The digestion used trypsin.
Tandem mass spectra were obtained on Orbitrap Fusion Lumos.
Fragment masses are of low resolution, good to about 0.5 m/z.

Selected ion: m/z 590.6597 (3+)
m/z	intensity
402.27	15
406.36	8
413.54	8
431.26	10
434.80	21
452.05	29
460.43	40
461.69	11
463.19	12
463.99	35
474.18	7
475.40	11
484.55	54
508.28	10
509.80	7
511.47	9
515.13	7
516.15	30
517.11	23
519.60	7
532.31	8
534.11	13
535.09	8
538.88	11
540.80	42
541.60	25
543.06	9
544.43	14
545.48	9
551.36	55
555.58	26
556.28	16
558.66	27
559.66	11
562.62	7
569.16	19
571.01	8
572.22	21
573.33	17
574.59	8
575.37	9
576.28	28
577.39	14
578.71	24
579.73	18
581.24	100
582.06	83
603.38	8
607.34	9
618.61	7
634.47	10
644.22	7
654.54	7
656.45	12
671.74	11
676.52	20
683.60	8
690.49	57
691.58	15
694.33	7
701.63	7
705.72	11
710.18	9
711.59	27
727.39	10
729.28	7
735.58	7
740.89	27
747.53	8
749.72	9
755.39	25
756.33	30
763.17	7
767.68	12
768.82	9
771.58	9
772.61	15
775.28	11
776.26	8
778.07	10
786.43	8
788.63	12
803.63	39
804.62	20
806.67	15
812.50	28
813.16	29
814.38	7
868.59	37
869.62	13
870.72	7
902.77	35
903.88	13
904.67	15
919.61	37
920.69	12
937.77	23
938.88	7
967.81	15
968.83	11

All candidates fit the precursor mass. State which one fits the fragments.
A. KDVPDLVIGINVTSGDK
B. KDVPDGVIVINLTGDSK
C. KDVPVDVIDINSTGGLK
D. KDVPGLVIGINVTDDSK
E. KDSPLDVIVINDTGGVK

Option E.

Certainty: very strong, 99%
Annotated peaks:
576.28  y(6)
690.49  y(7)
803.63  y(8)
902.77  y(9)
452.05  y(9)++
656.45  b(6)
868.59  b(8)
484.55  b(9)++
540.80  b(10)++
763.17  b(15)++
577.39  y(6) 13C
691.58  y(7) 13C
804.62  y(8) 13C
869.62  b(8) 13C
903.88  y(9) 13C